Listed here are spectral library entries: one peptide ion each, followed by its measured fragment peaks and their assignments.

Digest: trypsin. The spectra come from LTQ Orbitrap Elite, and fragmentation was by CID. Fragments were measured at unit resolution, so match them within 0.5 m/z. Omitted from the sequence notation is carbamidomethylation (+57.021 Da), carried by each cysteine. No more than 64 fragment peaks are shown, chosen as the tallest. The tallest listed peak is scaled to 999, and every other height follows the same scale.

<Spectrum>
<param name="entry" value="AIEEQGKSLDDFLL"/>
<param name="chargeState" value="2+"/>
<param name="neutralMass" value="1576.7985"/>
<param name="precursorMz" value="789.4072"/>
<mzs>771.16 723.94 771.86 714.96 717.75 667.32 770.38 1333.71 742.94 735.71 743.77 753.08 744.73 701.06 753.97 740.82 761.28 746.07 756.45 658.46 739.62 1334.68 686.44 1071.67 727.12 657.56 1007.57 692.33 593.99 675.30 602.84 758.54 653.86 807.61 731.82 763.08 729.22 736.75 780.10 742.04 929.48 730.39 697.01 653.02 722.92 710.48 762.22 1186.54 702.01 757.50 631.91 674.43 644.56 709.51 749.68 572.20 668.44 673.25 718.67 772.71 1008.59 699.01 765.90 1187.64</mzs>
<intensities>999 751 437 387 327 255 241 221 219 219 200 196 173 152 148 130 122 115 106 104 99 98 93 92 91 90 89 89 88 87 84 84 83 81 81 81 79 76 74 74 73 70 68 66 66 65 65 64 64 64 63 63 62 62 62 60 58 57 57 57 57 56 56 56</intensities>
<annotation>"" "b13(2+)" "" "" "" "" "" "b12" "" "y6" "" "" "" "" "" "" "" "" "b7" "" "" "b12+i" "" "b10" "" "" "y9" "" "b11(2+)" "" "" "" "" "" "" "" "" "y6+i" "" "" "" "" "" "" "" "" "" "b11" "" "b7+i" "" "" "" "" "" "" "" "" "" "" "y9+i" "" "" "b11+i"</annotation>
</Spectrum>
Conf.: near certain